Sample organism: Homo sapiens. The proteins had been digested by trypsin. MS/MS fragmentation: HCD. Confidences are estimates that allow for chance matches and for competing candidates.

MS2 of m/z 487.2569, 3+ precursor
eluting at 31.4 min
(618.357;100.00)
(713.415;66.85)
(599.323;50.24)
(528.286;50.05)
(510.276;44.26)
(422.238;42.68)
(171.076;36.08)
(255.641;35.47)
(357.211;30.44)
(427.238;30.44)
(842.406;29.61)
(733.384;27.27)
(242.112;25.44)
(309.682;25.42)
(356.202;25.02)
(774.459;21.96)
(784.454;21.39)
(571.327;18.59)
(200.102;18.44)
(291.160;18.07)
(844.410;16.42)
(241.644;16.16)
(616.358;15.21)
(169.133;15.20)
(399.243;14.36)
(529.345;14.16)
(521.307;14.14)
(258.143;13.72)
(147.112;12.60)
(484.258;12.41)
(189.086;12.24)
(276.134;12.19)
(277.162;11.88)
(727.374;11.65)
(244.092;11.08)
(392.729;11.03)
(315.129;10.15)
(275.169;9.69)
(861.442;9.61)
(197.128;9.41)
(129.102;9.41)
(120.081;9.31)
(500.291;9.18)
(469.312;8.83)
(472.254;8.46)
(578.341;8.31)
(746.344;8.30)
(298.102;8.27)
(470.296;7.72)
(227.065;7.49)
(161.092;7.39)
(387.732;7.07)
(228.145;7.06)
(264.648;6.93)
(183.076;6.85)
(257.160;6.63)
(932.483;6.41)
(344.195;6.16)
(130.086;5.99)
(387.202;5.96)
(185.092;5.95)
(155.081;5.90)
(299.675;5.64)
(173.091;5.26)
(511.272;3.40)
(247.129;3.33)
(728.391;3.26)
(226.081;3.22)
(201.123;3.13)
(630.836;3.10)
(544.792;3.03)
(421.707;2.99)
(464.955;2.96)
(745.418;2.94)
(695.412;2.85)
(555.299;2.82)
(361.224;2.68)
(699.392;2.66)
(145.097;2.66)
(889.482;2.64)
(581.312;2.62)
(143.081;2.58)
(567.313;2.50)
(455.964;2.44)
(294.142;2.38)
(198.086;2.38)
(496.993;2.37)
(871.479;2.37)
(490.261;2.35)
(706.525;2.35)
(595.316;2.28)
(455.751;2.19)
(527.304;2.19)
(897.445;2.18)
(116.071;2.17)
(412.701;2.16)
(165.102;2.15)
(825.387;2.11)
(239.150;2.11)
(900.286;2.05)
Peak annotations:
147.112 → y1
275.169 → y2
422.238 → y3
521.307 → y4
618.357 → y5
309.682 → y5^2
733.384 → y6
861.442 → y7
932.483 → y8
228.145 → b2
356.202 → b3
427.238 → b4
528.286 → b5
264.648 → b5^2
599.323 → b6
727.374 → b7
842.406 → b8
421.707 → b8^2
129.102 → y1-H2O
130.086 → y1-NH3
257.160 → y2-H2O
258.143 → y2-NH3
844.410 → y7-NH3
510.276 → b5-H2O
255.641 → b5-H2O^2
581.312 → b6-H2O
291.160 → b6-H2O^2
825.387 → b8-NH3
412.701 → b8-H2O^2
399.243 → a4
500.291 → a5
571.327 → a6
145.097 → int. AT-CO
155.081 → int. AT-H2O
169.133 → int. PV-CO
173.091 → int. AT
197.128 → int. PV
200.102 → int. AQ
244.092 → int. QD
276.134 → int. FQ
315.129 → int. AQD
344.195 → int. PVF
472.254 → int. PVFQ
120.081 → F immonium
Candidate: RAQATAQDPVFQK (99%)
Molecular formula: C63H102N20O20 | Theoretical neutral mass: 1458.7579 Da | Precursor error: -6.2 ppm | Intensity explained: 63% | Cleavages seen: 11 of 12 | Protein match: Transformation/transcription domain-associated protein (TRRAP, Q9Y4A5) | Taxon: Homo sapiens